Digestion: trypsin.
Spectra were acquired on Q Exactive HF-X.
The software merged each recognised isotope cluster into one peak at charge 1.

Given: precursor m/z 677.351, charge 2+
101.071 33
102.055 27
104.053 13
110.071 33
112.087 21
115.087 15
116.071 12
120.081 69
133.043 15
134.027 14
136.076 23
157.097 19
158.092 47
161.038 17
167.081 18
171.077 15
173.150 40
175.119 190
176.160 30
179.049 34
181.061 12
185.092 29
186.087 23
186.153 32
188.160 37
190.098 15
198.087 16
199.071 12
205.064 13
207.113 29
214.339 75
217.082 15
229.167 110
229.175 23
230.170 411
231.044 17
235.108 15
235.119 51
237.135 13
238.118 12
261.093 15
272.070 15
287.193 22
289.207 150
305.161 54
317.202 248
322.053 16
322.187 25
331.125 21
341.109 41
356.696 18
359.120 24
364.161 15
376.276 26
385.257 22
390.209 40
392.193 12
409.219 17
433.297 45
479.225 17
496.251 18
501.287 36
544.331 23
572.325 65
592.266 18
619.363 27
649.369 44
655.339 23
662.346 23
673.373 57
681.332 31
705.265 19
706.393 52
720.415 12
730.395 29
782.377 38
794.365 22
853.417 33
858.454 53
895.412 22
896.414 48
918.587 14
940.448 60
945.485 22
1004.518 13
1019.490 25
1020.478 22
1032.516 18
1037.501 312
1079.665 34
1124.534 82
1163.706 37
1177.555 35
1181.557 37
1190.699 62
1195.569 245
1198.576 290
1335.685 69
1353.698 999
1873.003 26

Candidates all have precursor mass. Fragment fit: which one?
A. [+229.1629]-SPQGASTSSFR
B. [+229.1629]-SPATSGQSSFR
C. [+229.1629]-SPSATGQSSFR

Answer: C

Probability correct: 0.99
Peak labels:
- 1353.698: prec
- 230.170: cleaved tag
- 1037.501: y10
- 317.202: b1
- 175.119: y1
- 289.207: a1
- 120.081: F immonium
- 572.325: b4
- 940.448: y9
- 673.373: b5
- 305.161: y2-NH3
- 858.454: b7
- 158.092: y1-NH3
- 782.377: y7
- 501.287: b3
- 101.071: Q immonium
- 853.417: y8
- 681.332: y6
- 730.395: b6
- 322.187: y2
- 1019.490: y10-H2O
- 544.331: a4
- 945.485: b8
- 1020.478: y10-NH3
- 112.087: R-NH3 immonium
- 1032.516: b9
- 496.251: y4
- 479.225: y4-NH3
- 409.219: y3
- 1004.518: a9
- 392.193: y3-NH3